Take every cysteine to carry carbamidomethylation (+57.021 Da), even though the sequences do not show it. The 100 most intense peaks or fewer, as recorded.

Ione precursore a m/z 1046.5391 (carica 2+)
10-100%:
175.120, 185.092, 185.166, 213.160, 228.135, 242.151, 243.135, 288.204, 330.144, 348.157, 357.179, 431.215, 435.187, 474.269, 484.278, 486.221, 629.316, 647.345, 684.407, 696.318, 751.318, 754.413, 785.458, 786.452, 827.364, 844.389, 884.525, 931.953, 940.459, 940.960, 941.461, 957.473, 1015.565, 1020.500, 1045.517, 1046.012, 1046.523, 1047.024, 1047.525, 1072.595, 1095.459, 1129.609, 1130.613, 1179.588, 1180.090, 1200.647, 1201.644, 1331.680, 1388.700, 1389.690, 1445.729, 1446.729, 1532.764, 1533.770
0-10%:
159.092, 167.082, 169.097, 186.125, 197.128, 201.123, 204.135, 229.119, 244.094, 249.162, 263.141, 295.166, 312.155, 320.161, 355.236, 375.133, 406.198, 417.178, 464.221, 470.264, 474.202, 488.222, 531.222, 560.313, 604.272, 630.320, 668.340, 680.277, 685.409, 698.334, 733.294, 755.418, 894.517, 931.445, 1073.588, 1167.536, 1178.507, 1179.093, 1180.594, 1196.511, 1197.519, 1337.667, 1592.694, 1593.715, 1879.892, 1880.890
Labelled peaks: 167.08: PS-H2O internal, 175.12: y(1), 185.09: PS internal, 185.17: a(2), 197.13: VP internal, 201.12: VT internal, 213.16: b(2), 229.12: DI internal, 288.20: y(2), 330.14: PSY-H2O internal, 348.16: PSY internal, 435.19: PSYS internal, 474.27: y(4), 560.31: b(5), 647.35: b(6), 684.41: y(6), 685.41: y(6) iso1, 785.46: y(7), 884.53: y(8), 931.45: y(19)-H2O²⁺, 931.95: y(19)-NH3²⁺, 940.46: y(19)²⁺, 940.96: y(19)²⁺ iso1, 941.46: y(19)²⁺ iso2, 1015.57: y(9), 1072.60: y(10), 1129.61: y(11), 1130.61: y(11) iso1, 1200.65: y(12), 1201.64: y(12) iso1, 1331.68: y(13), 1388.70: y(14), 1445.73: y(15), 1446.73: y(15) iso1, 1532.76: y(16), 1533.77: y(16) iso1, 1879.89: y(19), 1880.89: y(19) iso1
Possible identities: {"LVPSYSGGMAGGMVTPIADIR": "99%"}
Modifications: none
Molecular formula: C91H150N24O28S2
Precursor mass error: +6.9 ppm
Explained intensity: 56%
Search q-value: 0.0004
From protein: Class II aldolase/adducin N-terminal domain-containing protein (NEMVEDRAFT_v1g99928, A7S0I1)
Residues: 54-74
Organism: Nematostella vectensis

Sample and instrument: Sample: Nematostella vectensis. The sample: material: whole polyps (3 females pooled); strain: North Carolina population; treatment: control (20 °C, normal conditions). Digestion of the proteins employed trypsin. The fragmentation method was HCD, and the measurements were made on Q Exactive.